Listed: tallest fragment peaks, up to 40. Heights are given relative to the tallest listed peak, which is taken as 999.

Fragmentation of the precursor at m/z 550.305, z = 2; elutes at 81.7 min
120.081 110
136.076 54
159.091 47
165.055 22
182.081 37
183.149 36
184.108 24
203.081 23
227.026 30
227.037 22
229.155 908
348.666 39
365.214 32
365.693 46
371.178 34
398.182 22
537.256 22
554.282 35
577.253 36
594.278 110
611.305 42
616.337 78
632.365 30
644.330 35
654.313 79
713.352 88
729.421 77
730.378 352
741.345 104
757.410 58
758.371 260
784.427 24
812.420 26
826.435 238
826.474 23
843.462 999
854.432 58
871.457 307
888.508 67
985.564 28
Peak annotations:
229.155  y2 +PL
888.508  y7
985.564  y8 +P
398.182  b3 +NPW
554.282  b4 +R
611.305  b5 +G
758.371  b6 +F
871.457  b7 +L
537.256  b4-NH3
594.278  b5-NH3
741.345  b6-NH3
371.178  b6-NH3(2+)
854.432  b7-NH3
184.108  a2
730.378  a6
843.462  a7
644.330  int(PWRGF)
757.410  int(PWRGFL)
120.081  F immonium
159.091  W immonium
Best hit: NPWRGFLPL
Probability correct: 99%
Next best: none found
Molecular formula: C54H78N14O11
Bond coverage: 7 of 8
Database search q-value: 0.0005
Protein's organism: Homo sapiens
Stretches of unproven order: P8-L9

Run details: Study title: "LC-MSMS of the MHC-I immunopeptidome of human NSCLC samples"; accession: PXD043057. The sample originates from Homo sapiens. The sample: material: lung tumor tissue; clinical group: non-small cell lung carcinoma; extract: MHC class I immunoprecipitation (W6/32), eluted peptides. The samples were not digested with a protease. MS instrument: orbitrap.